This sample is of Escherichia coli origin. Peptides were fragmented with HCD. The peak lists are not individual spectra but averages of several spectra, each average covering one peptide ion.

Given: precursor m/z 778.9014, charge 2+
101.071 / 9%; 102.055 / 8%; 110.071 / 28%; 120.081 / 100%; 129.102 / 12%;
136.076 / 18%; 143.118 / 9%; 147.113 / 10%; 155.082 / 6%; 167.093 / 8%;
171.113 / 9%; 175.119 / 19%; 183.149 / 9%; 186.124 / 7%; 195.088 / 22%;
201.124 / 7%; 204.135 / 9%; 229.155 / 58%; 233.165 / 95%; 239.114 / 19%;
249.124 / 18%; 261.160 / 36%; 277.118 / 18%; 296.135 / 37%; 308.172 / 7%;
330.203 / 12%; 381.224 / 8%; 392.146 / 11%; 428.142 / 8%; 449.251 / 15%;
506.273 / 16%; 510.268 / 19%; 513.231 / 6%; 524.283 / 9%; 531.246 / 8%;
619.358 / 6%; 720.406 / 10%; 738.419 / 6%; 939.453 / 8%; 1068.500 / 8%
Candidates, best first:
1. IFEDNSLTIGHTPL [90%]
Modifications: none; Calculated mass: 1555.7882 Da; Share of listed intensity explained: 77%; Backbone bonds with an ion: 5 of 13; Protein match: Cysteine synthase A (cysK, P0ABK5); Residues: 4-17; Species: Escherichia coli; Order not shown by the fragments: I1-F2, E3-L7, T8-I9, G10-H11, P13-L14
Identified fragments:
101.071 / 9% [none]; 102.055 / 8% [E immonium]; 110.071 / 28% [H immonium]; 120.081 / 100% [F immonium]; 129.102 / 12% [none];
136.076 / 18% [none]; 143.118 / 9% [int(IG-28)]; 147.113 / 10% [none]; 155.082 / 6% [none]; 167.093 / 8% [int(GH-28)];
171.113 / 9% [int(IG)]; 175.119 / 19% [none]; 183.149 / 9% [none]; 186.124 / 7% [none]; 195.088 / 22% [int(GH)];
201.124 / 7% [int(SL)]; 204.135 / 9% [none]; 229.155 / 58% [y2]; 233.165 / 95% [a2]; 239.114 / 19% [int(HT)];
249.124 / 18% [int(FE-28)]; 261.160 / 36% [b2]; 277.118 / 18% [int(FE)]; 296.135 / 37% [int(GHT)]; 308.172 / 7% [int(IGH)];
330.203 / 12% [y3]; 381.224 / 8% [none]; 392.146 / 11% [int(FED)]; 428.142 / 8% [none]; 449.251 / 15% [y4-18];
506.273 / 16% [y5-18]; 510.268 / 19% [none]; 513.231 / 6% [none]; 524.283 / 9% [y5]; 531.246 / 8% [none];
619.358 / 6% [y6-18]; 720.406 / 10% [y7-18]; 738.419 / 6% [y7]; 939.453 / 8% [none]; 1068.500 / 8% [none]